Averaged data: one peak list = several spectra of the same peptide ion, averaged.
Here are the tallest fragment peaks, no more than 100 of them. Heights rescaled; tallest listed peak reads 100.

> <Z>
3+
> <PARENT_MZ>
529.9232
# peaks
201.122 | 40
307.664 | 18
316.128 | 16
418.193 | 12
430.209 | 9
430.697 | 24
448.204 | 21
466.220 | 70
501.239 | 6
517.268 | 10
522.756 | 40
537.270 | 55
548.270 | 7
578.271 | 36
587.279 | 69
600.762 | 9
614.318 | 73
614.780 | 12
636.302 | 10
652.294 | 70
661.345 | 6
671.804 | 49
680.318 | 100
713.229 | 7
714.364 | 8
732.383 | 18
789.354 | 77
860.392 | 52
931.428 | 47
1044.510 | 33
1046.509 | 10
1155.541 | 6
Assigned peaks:
m/z 537.270: y5
m/z 652.294: y6 +D
m/z 789.354: y7 +H
m/z 860.392: y8 +A
m/z 430.697: y8++
m/z 931.428: y9 +A
m/z 466.220: y9++
m/z 1044.510: y10 +L
m/z 522.756: y10++
m/z 587.279: y11++ +E
m/z 680.318: y12++ +W
m/z 1155.541: y11-H2O
m/z 578.271: y11-H2O++
m/z 671.804: y12-NH3++
m/z 201.122: a2
m/z 316.128: internal-WE
Candidate sequences: {"DIWELAAHDAGFSR": "99%"}
Monoisotopic mass: 1586.7478 Da

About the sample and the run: This sample is of Zea mays origin. MS2 fragmentation method: CID.